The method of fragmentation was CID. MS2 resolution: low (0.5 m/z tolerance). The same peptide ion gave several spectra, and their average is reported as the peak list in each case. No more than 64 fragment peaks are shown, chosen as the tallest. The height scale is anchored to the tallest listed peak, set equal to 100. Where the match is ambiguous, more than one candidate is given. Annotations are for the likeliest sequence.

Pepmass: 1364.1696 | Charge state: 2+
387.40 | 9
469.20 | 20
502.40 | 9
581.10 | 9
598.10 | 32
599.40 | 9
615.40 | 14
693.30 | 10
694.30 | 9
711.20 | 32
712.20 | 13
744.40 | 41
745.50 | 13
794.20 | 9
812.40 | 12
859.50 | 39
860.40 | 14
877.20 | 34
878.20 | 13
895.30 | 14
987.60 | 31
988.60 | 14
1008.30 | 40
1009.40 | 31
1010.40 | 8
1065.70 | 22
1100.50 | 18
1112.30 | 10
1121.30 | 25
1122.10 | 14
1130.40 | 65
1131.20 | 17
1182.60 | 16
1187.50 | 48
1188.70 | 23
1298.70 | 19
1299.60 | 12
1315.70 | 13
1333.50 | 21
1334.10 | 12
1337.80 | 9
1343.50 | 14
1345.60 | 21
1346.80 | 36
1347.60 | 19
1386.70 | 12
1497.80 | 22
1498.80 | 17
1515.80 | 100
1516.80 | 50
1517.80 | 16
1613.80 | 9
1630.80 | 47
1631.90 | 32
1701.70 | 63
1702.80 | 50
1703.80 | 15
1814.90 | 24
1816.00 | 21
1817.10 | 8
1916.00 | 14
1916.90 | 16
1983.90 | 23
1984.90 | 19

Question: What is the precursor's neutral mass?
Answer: Result 2726.325 Da; calc: (m/z − 1.00728) × 2.

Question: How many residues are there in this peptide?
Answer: Residues: 24.

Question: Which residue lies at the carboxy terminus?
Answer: That is arginine (R).

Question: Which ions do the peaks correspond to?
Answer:
y3+ 387.40
y4+ 502.40
y5+ 615.40
y6+ 744.40
y7+ 859.50
y8+ 987.60
y9+ 1100.50
y10+ 1187.50
y11+ 1315.70
y12+ 1386.70
y13+ 1515.80
y14+ 1630.80
y15+ 1701.70
y16+ 1814.90
y17+ 1916.00
y19++ 1065.70
y20++ 1130.40
b4+ 469.20
b5+ 598.10
b6+ 711.20
b7+ 812.40
b18+ 1983.90
y11-NH3+ 1298.70
y13-H2O+ 1497.80
y14-NH3+ 1613.80
y20-H2O++ 1121.30
b5-NH3+ 581.10
b6-H2O+ 693.30
b7-H2O+ 794.20
b8-H2O+ 895.30
b9-H2O+ 1008.30
b6+ 13C 712.20
y6+ 13C 745.50
y7+ 13C 860.40
y8+ 13C 988.60
b9-H2O+ 13C 1009.40
y10+ 13C 1188.70
y11-NH3+ 13C 1299.60
y13-H2O+ 13C 1498.80
y13+ 13C 1516.80
y14+ 13C 1631.90
y15+ 13C 1702.80
y16+ 13C 1816.00
y17+ 13C 1916.90
b18+ 13C 1984.90

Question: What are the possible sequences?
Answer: Q(-17.03)QNDELTTLADEAQSLKDEIDVLR
Match confidence: confident

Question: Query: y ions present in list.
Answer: y3, y4, y5, y6, y7, y8, y9, y10, y11, y12, y13, y14, y15, y16, y17, y19 and y20.

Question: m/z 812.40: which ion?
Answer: That peak, m/z 812.40, is b7+: the first 7 residues (QQNDELT), charge 1+.

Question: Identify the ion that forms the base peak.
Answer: The identity of the m/z 1515.80 peak is y13+: the last 13 residues (EAQSLKDEIDVLR), charge 1+.